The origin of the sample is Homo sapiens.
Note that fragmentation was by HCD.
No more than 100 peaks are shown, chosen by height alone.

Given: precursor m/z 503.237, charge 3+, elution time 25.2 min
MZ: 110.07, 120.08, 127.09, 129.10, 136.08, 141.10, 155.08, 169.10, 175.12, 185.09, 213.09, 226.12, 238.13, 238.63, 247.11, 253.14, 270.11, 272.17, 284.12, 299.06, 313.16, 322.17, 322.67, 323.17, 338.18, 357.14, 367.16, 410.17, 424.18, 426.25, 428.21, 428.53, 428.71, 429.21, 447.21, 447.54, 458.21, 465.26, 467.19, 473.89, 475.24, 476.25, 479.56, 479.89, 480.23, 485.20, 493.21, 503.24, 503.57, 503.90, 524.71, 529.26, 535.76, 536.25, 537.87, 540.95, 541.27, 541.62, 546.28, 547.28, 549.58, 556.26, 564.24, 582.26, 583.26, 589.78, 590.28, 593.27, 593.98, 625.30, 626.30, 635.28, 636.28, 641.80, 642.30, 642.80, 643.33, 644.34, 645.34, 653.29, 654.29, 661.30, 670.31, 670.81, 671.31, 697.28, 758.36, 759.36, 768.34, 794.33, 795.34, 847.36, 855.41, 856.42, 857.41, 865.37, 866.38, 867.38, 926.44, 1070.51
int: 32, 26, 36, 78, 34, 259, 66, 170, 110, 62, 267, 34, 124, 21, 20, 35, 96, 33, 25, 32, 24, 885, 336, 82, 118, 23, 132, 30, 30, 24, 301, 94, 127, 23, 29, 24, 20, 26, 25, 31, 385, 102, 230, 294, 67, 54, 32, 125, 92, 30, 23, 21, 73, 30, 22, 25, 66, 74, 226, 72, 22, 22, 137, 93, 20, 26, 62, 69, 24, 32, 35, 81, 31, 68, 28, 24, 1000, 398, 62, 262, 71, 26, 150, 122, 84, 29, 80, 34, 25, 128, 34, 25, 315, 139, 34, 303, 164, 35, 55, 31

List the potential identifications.
APGPDGSAPDPAHYR - confident, 99%

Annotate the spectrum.
110.07: imm(H) | 127.09: int(PG-CO) | 136.08: imm(Y) | 141.10: a2 | 155.08: int(PG) | 169.10: b2 | 175.12: y1 | 185.09: int(PD-CO) | 213.09: int(PD) | 226.12: b3 | 238.13: y3^2+ | 238.63: y3^2+ isotope | 270.11: int(GPD) | 284.12: int(APD) | 322.17: y5^2+ | 322.67: y5^2+ isotope | 323.17: y5^2+ 2nd isotope | 338.18: y2 | 367.16: int(PGPD) | 424.18: int(PGPDG) | 428.21: y7^2+ | 428.71: y7^2+ isotope | 429.21: y7^2+ 2nd isotope | 447.21: y13^3+ | 447.54: y13^3+ isotope | 458.21: y3-NH3 | 475.24: y3 | 476.25: y3 isotope | 479.56: y14^3+ | 479.89: y14^3+ isotope | 480.23: y14^3+ 2nd isotope | 503.24: prec^3+ | 503.57: prec^3+ isotope | 503.90: prec^3+ 2nd isotope | 535.76: y10^2+ | 536.25: y10^2+ isotope | 546.28: y4 | 547.28: y4 isotope | 564.24: b7-H2O | 582.26: b7 | 583.26: b7 isotope | 593.27: y11^2+ | 625.30: a8 | 626.30: y5-NH3 | 635.28: b8-H2O | 636.28: b8-H2O isotope | 641.80: y12^2+ | 642.30: y12^2+ isotope | 642.80: y12^2+ 2nd isotope | 643.33: y5 | 644.34: y5 isotope | 645.34: y5 2nd isotope | 653.29: b8 | 654.29: b8 isotope | 661.30: y13-H2O^2+ | 670.31: y13^2+ | 670.81: y13^2+ isotope | 671.31: y13^2+ 2nd isotope | 758.36: y6 | 759.36: y6 isotope | 847.36: b10-H2O | 855.41: y7 | 856.42: y7 isotope | 857.41: y7 2nd isotope | 865.37: b10 | 866.38: b10 isotope | 867.38: b10 2nd isotope | 926.44: y8 | 1070.51: y10